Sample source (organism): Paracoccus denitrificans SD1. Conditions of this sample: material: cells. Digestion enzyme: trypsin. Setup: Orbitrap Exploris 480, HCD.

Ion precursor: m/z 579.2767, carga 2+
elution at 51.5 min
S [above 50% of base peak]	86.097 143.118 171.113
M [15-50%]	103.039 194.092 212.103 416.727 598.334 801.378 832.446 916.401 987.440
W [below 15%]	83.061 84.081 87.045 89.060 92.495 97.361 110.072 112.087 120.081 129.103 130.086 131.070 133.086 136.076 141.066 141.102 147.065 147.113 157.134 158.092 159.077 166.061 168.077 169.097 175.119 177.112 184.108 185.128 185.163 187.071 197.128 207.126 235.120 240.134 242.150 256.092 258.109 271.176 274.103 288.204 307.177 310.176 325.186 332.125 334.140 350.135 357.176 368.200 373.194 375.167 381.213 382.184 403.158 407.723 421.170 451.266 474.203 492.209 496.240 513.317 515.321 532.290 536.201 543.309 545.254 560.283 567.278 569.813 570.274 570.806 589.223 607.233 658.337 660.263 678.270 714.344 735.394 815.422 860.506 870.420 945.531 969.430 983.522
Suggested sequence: GLADSFADAYK [0.99]
PTMs: none
Chemical formula: C52H76N12O18
Calculated mass: 1156.5401 Da
Error: -1.0 ppm
Observed mass: 1156.539 Da
Residues whose order the peaks leave open: G1-L2
Fragment annotation: 84.081 [imm(K-NH3)] | 86.097 [imm(L/I)] | 120.081 [imm(F)] | 129.103 [y1-H2O] | 130.086 [y1-NH3] | 136.076 [imm(Y)] | 143.118 [a2] | 147.113 [y1] | 157.134 [int. LA-CO] | 159.077 [int. AD-CO] | 171.113 [b2] | 185.128 [int. LA] | 187.071 [int. AD] | 242.150 [b3] | 256.092 [int. ADS-H2O] | 258.109 [int. ADA] | 274.103 [int. ADS] | 310.176 [y2] | 332.125 [int. DSF-H2O] | 334.140 [int. FAD] | 350.135 [int. DSF] | 357.176 [b4] | 381.213 [y3] | 421.170 [int. ADSF] | 496.240 [y4] | 567.278 [y5] | 570.274 [prec-H2O++] | 714.344 [y6] | 801.378 [y7] | 916.401 [y8] | 969.430 [y9-H2O] | 987.440 [y9]